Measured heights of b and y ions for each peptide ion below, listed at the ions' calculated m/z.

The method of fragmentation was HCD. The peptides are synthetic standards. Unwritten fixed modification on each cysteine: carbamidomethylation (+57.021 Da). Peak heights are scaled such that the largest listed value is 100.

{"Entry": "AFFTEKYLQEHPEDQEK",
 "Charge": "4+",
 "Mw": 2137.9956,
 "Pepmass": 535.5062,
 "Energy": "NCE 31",
 "msms": [[147.113,12,"y1"],[219.113,26,"b2"],[276.155,3,"y2"],[366.181,1,"b3"],[373.172,18,"y6++"],[404.214,8,"y3"],[441.701,8,"y7++"],[515.251,11,"y12+++"],[519.241,8,"y4"],[558.265,4,"y13+++"],[570.252,6,"y9++"],[579.270,1,"b14+++"],[591.948,39,"y14+++"],[596.271,2,"b5"],[626.794,15,"y10++"],[640.971,100,"y15+++"],[648.284,5,"y5"],[689.993,16,"y16+++"],[708.326,32,"y11++"],[745.336,61,"y6"],[772.373,24,"y12++"],[836.894,15,"y13++"],[882.395,8,"y7"],[887.418,12,"y14++"],[887.430,12,"b7"],[1011.438,4,"y8"],[1139.496,3,"y9"],[1252.580,3,"y10"]]}

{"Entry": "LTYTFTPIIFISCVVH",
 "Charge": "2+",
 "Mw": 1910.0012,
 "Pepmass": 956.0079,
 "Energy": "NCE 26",
 "msms": [[156.077,19,"y1"],[215.139,4,"b2"],[255.145,5,"y2"],[378.202,4,"b3"],[479.250,6,"b4"],[514.244,5,"y4"],[592.828,6,"y10++"],[601.276,12,"y5"],[626.318,4,"b5"],[643.352,4,"y11++"],[714.360,7,"y6"],[727.366,7,"b6"],[861.429,17,"y7"],[937.503,20,"b8"],[974.513,9,"y8"],[1184.650,100,"y10"],[1285.697,40,"y11"],[1432.766,18,"y12"],[1533.813,13,"y13"]]}

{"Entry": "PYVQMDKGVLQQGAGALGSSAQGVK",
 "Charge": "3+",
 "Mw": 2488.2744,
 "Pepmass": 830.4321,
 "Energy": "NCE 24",
 "msms": [[147.113,8,"y1"],[246.181,2,"y2"],[261.123,46,"b2"],[303.203,9,"y3"],[360.192,29,"b3"],[423.738,2,"y9++"],[431.261,4,"y4"],[488.250,18,"b4"],[502.298,4,"y5"],[523.285,2,"y12++"],[551.796,4,"y13++"],[566.297,4,"b10++"],[589.330,11,"y6"],[615.826,12,"y14++"],[619.291,13,"b5"],[630.326,15,"b11++"],[676.362,15,"y7"],[679.855,9,"y15++"],[694.356,28,"b12++"],[722.866,15,"b13++"],[733.384,100,"y8"],[736.397,9,"y16++"],[758.385,29,"b14++"],[786.896,18,"b15++"],[822.414,38,"b16++"],[846.468,55,"y9"],[862.413,6,"b7"],[878.489,6,"y19++"],[878.956,22,"b17++"],[907.467,5,"b18++"],[917.505,19,"y10"],[936.003,8,"y20++"],[950.983,2,"b19++"],[974.527,64,"y11"],[994.499,2,"b20++"],[1001.523,12,"y21++"],[1018.503,16,"b9"],[1045.564,16,"y12"],[1065.552,20,"y22++"],[1102.585,45,"y13"],[1115.086,26,"y23++"],[1122.557,2,"b23++"],[1131.587,15,"b10"],[1196.618,8,"y24++"],[1230.644,13,"y14"],[1259.645,11,"b11"],[1358.702,2,"y15"],[1387.704,4,"b12"],[1444.725,2,"b13"]]}

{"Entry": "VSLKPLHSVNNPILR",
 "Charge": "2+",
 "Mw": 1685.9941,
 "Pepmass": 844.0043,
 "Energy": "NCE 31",
 "msms": [[175.119,9,"y1"],[187.108,5,"b2"],[288.203,1,"y2"],[300.192,1,"b3"],[428.287,2,"b4"],[498.340,6,"y4"],[525.296,14,"y9++"],[581.838,2,"y10++"],[595.338,3,"b11++"],[612.383,2,"y5"],[630.365,22,"y11++"],[638.424,2,"b6"],[643.864,2,"b12++"],[694.412,12,"y12++"],[726.426,7,"y6"],[750.954,3,"y13++"],[775.482,4,"b7"],[794.470,3,"y14++"],[825.494,7,"y7"],[862.515,1,"b8"],[912.526,25,"y8"],[961.583,1,"b9"],[1049.585,21,"y9"],[1162.669,7,"y10"],[1189.669,2,"b11"],[1259.722,100,"y11"],[1387.817,2,"y12"],[1399.806,1,"b13"],[1512.890,1,"b14"]]}